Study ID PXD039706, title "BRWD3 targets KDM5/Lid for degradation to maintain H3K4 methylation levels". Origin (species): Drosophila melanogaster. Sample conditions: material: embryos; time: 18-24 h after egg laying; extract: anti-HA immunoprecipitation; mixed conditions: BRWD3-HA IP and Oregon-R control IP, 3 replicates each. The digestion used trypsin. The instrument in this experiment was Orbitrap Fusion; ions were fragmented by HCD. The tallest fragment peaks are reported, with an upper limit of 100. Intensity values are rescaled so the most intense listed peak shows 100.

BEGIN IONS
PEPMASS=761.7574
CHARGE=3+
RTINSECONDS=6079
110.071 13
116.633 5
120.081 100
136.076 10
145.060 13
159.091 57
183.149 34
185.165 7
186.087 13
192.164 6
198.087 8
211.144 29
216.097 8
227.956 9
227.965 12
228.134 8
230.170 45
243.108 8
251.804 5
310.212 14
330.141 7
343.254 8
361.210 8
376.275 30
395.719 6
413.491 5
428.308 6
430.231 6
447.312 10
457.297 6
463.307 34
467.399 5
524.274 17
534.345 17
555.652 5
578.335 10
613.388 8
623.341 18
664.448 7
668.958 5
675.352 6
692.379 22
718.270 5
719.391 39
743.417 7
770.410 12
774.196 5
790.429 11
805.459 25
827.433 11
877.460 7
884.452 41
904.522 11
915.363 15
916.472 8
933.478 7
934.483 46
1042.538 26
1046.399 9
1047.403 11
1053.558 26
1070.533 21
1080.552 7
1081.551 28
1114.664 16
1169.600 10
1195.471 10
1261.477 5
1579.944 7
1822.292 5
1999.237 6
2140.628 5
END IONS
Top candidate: [TMT6plex]-MYVFGGWVPLVINDSK[TMT6plex] [0.99]
Mods: a TMT 6/10/11-plex tag on the N-terminus and a TMT 6/10/11-plex tag on K16; Chemical formula: C103[13C]8H169N21[15N]2O26S; Precursor error: -1.5 ppm; Explained intensity: 56%; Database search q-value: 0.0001; Organism: Drosophila melanogaster; Residues the ladder does not order: P9-L10
Annotation:
- 376.275: y1
- 463.307: y2
- 578.335: y3
- 692.379: y4
- 805.459: y5
- 904.522: y6
- 1114.664: y8
- 361.210: b1
- 524.274: b2
- 623.341: b3
- 770.410: b4
- 827.433: b5
- 884.452: b6
- 1070.533: b7
- 1169.600: b8
- 675.352: y4-NH3
- 1042.538: a7
- 183.149: internal-PL-CO
- 211.144: internal-PL
- 228.134: internal-IN
- 310.212: internal-VPL
- 120.081: imm F
- 136.076: imm Y
- 159.091: imm W
- 230.170: whole tag